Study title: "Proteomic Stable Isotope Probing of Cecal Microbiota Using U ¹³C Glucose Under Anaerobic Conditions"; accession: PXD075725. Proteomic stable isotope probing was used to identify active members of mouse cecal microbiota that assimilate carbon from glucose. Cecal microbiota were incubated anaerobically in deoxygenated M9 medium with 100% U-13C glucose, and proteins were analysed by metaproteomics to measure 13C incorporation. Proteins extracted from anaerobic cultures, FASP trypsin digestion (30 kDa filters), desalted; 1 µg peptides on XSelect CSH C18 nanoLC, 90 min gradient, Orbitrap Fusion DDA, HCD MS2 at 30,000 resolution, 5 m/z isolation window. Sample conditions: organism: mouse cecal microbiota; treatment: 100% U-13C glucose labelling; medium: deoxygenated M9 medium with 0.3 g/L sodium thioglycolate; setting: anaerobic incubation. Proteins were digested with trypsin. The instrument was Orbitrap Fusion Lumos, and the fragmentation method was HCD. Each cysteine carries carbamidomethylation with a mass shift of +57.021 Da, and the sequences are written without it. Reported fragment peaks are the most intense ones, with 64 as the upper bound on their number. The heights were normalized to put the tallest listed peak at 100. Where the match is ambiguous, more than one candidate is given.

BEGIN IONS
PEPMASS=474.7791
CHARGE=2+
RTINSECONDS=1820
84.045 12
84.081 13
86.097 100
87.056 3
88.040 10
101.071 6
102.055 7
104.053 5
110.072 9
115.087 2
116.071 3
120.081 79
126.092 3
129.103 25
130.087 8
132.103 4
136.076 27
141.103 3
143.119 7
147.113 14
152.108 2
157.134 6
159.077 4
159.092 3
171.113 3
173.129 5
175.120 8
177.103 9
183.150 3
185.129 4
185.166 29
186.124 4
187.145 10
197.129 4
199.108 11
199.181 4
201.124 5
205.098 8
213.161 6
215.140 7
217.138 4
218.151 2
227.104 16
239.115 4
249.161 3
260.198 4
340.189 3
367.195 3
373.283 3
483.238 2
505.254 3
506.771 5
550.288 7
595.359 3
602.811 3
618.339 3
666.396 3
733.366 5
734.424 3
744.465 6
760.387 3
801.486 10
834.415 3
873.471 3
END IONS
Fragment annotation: {"86.10": "imm(L/I)", "120.08": "imm(F)", "185.17": "internal VL-CO", "129.10": "y1-H2O", "147.11": "y1", "84.08": "imm(K-NH3)", "801.49": "y8", "177.10": "a2", "130.09": "y1-NH3", "205.10": "b2", "213.16": "internal VL", "744.47": "y7", "260.20": "y2", "159.08": "internal SA", "87.06": "imm(N)", "373.28": "y3"}
Rank 1: FGSANVLLK [confident, 99%]
PTMs: none
Monoisotopic mass: 947.5440 Da
Intensity explained: 56%
Backbone bonds with an ion: 5 of 8
Residues whose order the peaks leave open: S3-V6